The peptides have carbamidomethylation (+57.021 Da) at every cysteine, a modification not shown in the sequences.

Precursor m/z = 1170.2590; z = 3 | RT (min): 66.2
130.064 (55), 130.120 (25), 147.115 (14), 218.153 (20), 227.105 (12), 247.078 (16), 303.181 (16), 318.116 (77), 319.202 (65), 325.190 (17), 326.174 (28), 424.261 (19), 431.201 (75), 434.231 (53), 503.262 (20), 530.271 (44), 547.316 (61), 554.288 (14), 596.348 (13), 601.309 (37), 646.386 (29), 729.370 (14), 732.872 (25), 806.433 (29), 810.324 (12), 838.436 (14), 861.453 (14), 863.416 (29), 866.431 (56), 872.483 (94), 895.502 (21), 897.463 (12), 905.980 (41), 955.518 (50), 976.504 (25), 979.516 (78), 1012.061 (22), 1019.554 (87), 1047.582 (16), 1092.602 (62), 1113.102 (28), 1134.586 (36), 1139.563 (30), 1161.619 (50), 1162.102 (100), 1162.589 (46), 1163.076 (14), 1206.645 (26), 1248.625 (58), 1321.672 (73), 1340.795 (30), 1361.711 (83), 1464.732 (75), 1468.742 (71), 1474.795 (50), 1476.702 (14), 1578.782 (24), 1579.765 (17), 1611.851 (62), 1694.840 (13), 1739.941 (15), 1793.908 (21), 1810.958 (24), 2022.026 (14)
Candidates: {"GPAVVTAADITYDSDVEILNPDLYICTVAEGAR": "90%"}
Elemental formula: C153H242N38O54S
Monoisotopic mass: 3507.7079 Da
Share of listed intensity explained: 14%
Cleavages seen: 12 of 32
Matched peaks:
- y3, 303.181
- b4, 325.190
- b5, 424.261
- y5, 503.262
- b7, 596.348
- y13++, 732.872
- y8, 863.416
- b10, 895.502
- y9, 976.504
- y10, 1139.563
- y13, 1464.732
- b15, 1476.702
- y14, 1578.782
Probable second peptide in the scan: DMAIVAQHLLNDFPEVLDTAK (2+, m/z 1170.62): y1 147.115, y2 218.153, b2 247.078, b3 318.116, y3 319.202, b4 431.201, y4 434.231, b5 530.271, y5 547.316, b6 601.309, y6 646.386, b7 729.370, b8 866.431, y8 872.483, b9 979.516, y9 1019.554, b10 1092.602, y10 1134.586, b11 1206.645, y11 1248.625, b12 1321.672, y12 1361.711, b13 1468.742, y13 1474.795, y14 1611.851, b15 1694.840, b16 1793.908, y16 1810.958, b18 2022.026

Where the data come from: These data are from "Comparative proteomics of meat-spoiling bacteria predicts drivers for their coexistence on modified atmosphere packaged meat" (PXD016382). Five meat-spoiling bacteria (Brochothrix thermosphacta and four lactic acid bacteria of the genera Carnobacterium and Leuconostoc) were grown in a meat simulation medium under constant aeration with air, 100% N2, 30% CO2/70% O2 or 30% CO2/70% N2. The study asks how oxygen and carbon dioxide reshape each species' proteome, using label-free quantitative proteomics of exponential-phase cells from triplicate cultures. Sample conditions: material: bacterial cells; medium: meat simulation medium; time: exponential growth phase. Proteolytic enzyme: trypsin. Setup: Q Exactive HF-X, HCD.